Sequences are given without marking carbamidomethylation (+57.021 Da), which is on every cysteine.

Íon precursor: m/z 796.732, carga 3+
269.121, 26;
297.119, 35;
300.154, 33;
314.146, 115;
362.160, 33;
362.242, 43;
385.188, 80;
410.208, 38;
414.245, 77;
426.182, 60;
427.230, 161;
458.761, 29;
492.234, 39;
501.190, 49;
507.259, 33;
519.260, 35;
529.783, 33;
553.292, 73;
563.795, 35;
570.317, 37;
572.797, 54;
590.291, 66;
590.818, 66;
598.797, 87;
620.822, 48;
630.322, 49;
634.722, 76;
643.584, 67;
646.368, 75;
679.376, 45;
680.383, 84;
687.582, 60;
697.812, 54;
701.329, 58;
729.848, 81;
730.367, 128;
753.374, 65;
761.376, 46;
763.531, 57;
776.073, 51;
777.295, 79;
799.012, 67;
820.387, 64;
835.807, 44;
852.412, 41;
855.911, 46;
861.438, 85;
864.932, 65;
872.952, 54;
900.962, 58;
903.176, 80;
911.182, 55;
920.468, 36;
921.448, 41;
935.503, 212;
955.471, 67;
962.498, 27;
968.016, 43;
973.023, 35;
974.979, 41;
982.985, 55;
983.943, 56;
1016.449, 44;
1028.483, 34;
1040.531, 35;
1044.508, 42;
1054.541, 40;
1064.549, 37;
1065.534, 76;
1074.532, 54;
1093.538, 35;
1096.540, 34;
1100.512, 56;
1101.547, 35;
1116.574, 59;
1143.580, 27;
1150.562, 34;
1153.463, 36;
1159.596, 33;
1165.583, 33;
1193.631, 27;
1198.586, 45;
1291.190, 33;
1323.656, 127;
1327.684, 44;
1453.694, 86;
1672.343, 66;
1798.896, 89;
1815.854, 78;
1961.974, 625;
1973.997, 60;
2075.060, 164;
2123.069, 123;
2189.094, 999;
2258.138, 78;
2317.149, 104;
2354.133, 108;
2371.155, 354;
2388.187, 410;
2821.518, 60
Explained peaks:
y6 679.376
y9 935.503
y10 1064.549
y16 1798.896
y17 1961.974
y18 2075.060
y19 2189.094
y19(3+) 730.367
y20 2317.149
b3 314.146
b4 427.230
b5 590.291
b12 1453.694
y8-17 861.438
y20-17(2+) 1150.562
b3-17 297.119
b4-17 410.208
b6-17 701.329
parent 2388.187
int(QNLY) 519.260
ID: AQNLYQELLTQEGQASFQGLK and a sodium ion in place of a proton (+21.982 Da), position not fixed by the fragments
Match probability: 40%
Lower-ranked matches: anything else [60%]
Precursor neutral mass: 2387.174 Da

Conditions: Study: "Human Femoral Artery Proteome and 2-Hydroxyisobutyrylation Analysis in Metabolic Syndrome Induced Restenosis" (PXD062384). This sample is of Homo sapiens origin. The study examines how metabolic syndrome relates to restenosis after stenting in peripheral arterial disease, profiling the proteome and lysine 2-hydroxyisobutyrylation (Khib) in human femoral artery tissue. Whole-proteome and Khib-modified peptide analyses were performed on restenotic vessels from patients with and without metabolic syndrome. The protease used was trypsin. Instrument = timsTOF Pro. Processing: isotope clusters collapsed and converted to charge 1; other peaks left as measured.